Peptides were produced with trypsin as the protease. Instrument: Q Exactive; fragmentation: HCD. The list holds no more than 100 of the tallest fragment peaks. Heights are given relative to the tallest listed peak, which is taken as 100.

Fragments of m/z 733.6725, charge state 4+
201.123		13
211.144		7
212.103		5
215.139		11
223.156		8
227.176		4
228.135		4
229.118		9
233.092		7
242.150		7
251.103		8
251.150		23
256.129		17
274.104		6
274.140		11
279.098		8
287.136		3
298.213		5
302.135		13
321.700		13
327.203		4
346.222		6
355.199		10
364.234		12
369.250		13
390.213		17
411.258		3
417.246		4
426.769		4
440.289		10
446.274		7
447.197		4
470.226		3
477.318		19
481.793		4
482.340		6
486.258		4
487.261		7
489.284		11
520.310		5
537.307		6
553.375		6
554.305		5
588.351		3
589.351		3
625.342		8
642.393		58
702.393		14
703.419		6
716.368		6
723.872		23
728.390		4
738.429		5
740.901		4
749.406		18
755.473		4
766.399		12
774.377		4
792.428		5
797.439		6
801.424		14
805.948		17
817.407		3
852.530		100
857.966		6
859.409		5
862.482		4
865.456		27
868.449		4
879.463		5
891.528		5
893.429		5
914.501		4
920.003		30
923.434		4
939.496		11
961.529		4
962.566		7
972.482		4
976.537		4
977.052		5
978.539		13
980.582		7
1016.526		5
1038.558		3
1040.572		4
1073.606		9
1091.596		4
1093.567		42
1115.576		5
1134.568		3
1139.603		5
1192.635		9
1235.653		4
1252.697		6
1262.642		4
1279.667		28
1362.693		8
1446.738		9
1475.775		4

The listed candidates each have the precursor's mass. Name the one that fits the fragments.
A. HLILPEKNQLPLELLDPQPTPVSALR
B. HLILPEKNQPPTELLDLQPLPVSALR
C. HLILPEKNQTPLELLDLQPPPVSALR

Best fit: B
A count of matched b and y ions gives 9 for A, 19 for B and 9 for C.

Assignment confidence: 99%
Labelled peaks: 223.156 -> a_2 | 251.150 -> b_2 | 321.700 -> y_6^2 | 346.222 -> b_3-18 | 355.199 -> internal PEK | 364.234 -> b_3 | 426.769 -> y_8^2 | 446.274 -> y_4 | 477.318 -> b_4 | 481.793 -> y_9-18^2 | 537.307 -> b_9^2 | 642.393 -> y_6 | 703.419 -> b_6 | 740.901 -> b_13-17^2 | 749.406 -> b_13^2 | 755.473 -> y_7 | 797.439 -> b_14-17^2 | 805.948 -> b_14^2 | 852.530 -> y_8 | 862.482 -> b_15^2 | 920.003 -> b_16^2 | 976.537 -> b_17^2 | 980.582 -> y_9 | 1040.572 -> b_18^2 | 1073.606 -> b_9